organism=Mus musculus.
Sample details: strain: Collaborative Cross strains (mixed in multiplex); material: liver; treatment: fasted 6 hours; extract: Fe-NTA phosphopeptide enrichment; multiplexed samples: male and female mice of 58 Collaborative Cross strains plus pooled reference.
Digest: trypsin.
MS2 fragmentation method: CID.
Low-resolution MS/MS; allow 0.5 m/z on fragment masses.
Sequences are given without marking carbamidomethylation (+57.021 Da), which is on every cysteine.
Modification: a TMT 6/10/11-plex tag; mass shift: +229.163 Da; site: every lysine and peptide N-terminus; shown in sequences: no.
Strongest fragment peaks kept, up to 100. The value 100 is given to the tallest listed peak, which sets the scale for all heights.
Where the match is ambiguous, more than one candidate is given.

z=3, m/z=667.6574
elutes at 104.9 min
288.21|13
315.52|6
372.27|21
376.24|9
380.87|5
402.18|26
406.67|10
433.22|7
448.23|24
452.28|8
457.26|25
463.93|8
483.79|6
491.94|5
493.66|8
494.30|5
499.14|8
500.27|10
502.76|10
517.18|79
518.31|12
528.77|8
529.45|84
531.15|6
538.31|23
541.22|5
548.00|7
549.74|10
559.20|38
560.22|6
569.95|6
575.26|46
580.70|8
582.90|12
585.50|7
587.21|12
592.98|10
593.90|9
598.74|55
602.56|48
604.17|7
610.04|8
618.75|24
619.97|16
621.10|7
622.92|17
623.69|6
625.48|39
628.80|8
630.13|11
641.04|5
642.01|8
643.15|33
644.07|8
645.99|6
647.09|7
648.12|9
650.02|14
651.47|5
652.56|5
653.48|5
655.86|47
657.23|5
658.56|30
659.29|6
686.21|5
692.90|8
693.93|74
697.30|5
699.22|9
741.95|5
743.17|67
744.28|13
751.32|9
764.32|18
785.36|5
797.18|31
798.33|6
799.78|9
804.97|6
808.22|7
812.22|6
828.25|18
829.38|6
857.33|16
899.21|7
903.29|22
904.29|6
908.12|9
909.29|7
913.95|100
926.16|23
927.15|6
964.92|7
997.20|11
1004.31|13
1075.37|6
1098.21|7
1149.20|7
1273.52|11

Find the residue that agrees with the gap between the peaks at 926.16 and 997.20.
The residue matching the gap of 71.04 is alanine (A), residue mass 71.04.

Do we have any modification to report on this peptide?
Yes (phosphorylation on S10).

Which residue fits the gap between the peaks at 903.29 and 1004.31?
The residue matching the gap of 101.02 is threonine (T), residue mass 101.05.

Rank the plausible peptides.
DTIALCTAES(ph)IDNLR
Confidence in the match: 99%

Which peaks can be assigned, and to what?
288.21 y(2), 402.18 y(3), 517.18 y(4), 797.18 y(6), 926.16 y(7), 997.20 y(8), 1098.21 y(9), 549.74 y(9) 2+, 559.20 b(3), 903.29 b(6), 1004.31 b(7), 502.76 b(7) 2+, 1075.37 b(8), 538.31 b(8) 2+, 602.56 b(9) 2+, 857.33 b(13) 2+, 913.95 b(14) 2+, 699.22 y(6)-H3PO4, 828.25 y(7)-H3PO4, 899.21 y(8)-H3PO4, 580.70 y(10)-H3PO4 2+, 493.66 b(7)-H2O 2+, 529.45 b(8)-H2O 2+, 693.93 b(11)-H3PO4 2+, 751.32 b(12)-H3PO4 2+, 808.22 b(13)-H3PO4 2+, 531.15 a(3), 630.13 y(5) or b(4), 743.17 b(5) or b(11) 2+, 1273.52 b(10)-H3PO4 or y(11)-H3PO4, 518.31 y(4) 13C, 560.22 b(3) 13C, 798.33 y(6) 13C, 829.38 y(7)-H3PO4 13C, 904.29 b(6) 13C, 927.15 y(7) 13C

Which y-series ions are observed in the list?
y2, y3, y4, y6, y7, y8 and y9.